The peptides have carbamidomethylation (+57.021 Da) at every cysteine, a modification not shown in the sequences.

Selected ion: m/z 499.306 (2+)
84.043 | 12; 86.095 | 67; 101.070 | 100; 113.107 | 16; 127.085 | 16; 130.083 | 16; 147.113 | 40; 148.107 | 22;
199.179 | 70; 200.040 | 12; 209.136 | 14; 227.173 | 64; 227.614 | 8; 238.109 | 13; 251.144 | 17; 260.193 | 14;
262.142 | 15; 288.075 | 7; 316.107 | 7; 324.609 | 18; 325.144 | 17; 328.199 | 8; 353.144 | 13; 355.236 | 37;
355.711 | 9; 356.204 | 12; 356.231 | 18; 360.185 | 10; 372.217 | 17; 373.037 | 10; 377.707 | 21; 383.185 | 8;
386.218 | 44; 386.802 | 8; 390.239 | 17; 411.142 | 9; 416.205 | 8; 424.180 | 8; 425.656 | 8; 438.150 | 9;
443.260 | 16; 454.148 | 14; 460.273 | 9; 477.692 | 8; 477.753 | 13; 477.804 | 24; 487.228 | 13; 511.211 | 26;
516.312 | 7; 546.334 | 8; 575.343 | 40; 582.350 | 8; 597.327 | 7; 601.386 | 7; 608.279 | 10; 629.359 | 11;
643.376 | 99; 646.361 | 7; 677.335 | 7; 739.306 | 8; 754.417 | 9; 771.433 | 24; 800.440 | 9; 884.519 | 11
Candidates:
1. LLQPIK(carb)DK (prob. 0.80)
Measured neutral mass: 996.597 Da
Matched peaks:
m/z 147.113: y1
m/z 262.142: y2
m/z 546.334: y4
m/z 643.376: y5
m/z 771.433: y6
m/z 386.218: y6(2+)
m/z 884.519: y7
m/z 227.173: b2
m/z 355.236: b3
m/z 754.417: y6-NH3
m/z 377.707: y6-NH3(2+)
m/z 199.179: a2
m/z 86.095: immonium L/I
m/z 101.070: immonium Q

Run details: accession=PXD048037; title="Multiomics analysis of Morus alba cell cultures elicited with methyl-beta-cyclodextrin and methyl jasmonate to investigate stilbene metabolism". The specimen is from Morus alba. Conditions of this sample: material: suspension culture cells; extract: total protein, phenol extraction, tryptic digest. The peptides result from digestion with trypsin. The mass spectrometer used was 6550 iFunnel Q-TOF LC/MS, with CID as the fragmentation method.